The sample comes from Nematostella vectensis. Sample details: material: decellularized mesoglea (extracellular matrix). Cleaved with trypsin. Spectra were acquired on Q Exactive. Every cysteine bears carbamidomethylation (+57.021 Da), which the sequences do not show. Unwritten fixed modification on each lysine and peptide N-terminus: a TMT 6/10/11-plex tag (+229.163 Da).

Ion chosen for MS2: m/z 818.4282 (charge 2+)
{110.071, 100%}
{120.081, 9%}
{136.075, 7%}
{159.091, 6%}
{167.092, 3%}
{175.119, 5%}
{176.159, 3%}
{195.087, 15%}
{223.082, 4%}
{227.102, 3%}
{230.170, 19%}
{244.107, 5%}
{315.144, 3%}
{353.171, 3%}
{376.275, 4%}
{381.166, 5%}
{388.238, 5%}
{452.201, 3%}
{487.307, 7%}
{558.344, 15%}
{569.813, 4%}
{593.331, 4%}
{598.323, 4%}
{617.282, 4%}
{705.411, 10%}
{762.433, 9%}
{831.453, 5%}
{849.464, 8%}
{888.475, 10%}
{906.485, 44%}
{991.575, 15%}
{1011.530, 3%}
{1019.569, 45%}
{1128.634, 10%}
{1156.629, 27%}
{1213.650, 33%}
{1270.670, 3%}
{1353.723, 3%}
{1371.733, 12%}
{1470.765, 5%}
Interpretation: GTVAFGSGLHGWAF
Reliability: 0.99
Alternative assignments: none
Monoisotopic mass: 1634.8408 Da; Precursor mass error: +0.6 ppm; Share of listed intensity explained: 88%; Taxon: Nematostella vectensis; Observed mass: 1634.842 Da; Specificity: one end was not made by the enzyme; Residues the ladder does not order: G1-T2, W12-A13
Assigned peaks:
110.071 → immonium H
120.081 → immonium F
159.091 → immonium W
167.092 → int(HG-CO)
195.087 → int(HG)
230.170 → tag ion
244.107 → int(GW)
315.144 → int(GWA)
381.166 → int(HGW)
388.238 → b2
452.201 → int(HGWA)
487.307 → b3
558.344 → b4
569.813 → b10-H2O²⁺
598.323 → b11-H2O²⁺
617.282 → y5
705.411 → b5
762.433 → b6
831.453 → b7-H2O
849.464 → b7
888.475 → b8-H2O
906.485 → b8
991.575 → a9
1019.569 → b9
1128.634 → a10
1156.629 → b10
1213.650 → b11
1470.765 → b13